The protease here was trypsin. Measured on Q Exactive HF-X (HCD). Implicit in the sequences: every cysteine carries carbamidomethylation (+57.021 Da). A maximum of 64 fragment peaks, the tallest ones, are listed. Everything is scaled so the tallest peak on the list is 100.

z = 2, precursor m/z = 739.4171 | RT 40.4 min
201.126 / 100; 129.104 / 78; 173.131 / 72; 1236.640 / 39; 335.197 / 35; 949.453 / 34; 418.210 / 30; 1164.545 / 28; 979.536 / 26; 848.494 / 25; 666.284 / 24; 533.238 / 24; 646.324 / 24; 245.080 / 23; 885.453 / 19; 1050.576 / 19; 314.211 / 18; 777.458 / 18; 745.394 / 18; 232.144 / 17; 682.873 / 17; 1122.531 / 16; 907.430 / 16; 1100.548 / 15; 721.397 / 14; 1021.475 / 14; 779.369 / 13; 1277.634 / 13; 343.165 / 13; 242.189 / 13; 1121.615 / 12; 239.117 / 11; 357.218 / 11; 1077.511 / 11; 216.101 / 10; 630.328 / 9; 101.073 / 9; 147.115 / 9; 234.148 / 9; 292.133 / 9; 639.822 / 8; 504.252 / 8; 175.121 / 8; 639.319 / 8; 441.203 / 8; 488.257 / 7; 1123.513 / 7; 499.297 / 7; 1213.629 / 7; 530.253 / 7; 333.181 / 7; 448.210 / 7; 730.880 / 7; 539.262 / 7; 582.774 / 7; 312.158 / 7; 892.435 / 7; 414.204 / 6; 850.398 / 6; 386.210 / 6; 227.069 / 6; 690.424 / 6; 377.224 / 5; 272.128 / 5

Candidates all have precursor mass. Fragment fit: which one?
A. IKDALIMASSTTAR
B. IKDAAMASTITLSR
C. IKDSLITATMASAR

B, namely IKDAAMASTITLSR.

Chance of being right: 0.99
Fragment assignments: y12 = 1236.640 | y9 = 979.536 | y8 = 848.494 | y10 = 1050.576 | y7 = 777.458 | y13^2 = 682.873 | b2 = 242.189 | y11 = 1121.615 | b3 = 357.218 | y1 = 175.121 | b5 = 499.297 | y6 = 690.424
Another precursor seems to contribute: TVLSQGM(+15.99)VLDGEGR (2+, m/z 739.38): b2 = 201.126 | y2 = 232.144 | b3 = 314.211 | y4 = 418.210 | y5 = 533.238 | y6 = 646.324 | y7 = 745.394 | y8 = 892.435 | y9 = 949.453 | y10 = 1077.511 | y11 = 1164.545 | y12 = 1277.634